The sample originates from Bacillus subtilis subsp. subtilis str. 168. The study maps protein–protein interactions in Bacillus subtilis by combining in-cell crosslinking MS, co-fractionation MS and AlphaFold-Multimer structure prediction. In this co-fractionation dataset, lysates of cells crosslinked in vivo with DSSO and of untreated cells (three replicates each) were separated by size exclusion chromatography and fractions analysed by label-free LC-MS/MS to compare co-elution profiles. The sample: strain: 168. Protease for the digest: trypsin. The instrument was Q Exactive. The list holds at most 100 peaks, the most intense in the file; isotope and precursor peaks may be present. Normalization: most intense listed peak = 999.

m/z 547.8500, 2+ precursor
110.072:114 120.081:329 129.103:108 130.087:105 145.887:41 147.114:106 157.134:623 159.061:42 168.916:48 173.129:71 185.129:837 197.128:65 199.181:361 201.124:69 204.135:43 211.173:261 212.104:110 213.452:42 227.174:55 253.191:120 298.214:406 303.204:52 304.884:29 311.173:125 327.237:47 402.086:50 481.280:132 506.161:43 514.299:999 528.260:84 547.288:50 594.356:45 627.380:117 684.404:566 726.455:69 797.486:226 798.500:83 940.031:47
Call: ALIIGIPNVGK
Estimated probability: 99%
Modified residues: none | Formula: C51H91N13O13 | Theoretical neutral mass: 1093.6859 Da | Mass error: -0.4 ppm | Share of listed intensity explained: 72% | Bond coverage: 8 of 10
Peaks accounted for: y1-H2O = 129.10, y1-NH3 = 130.09, y1 = 147.11, a2 = 157.13, b2 = 185.13, internal LI-CO = 199.18, y2 = 204.14, internal PN = 212.10, internal LI = 227.17, b3 = 298.21, y3 = 303.20, internal PNV = 311.17, y5 = 514.30, y6 = 627.38, y7 = 684.40, y8 = 797.49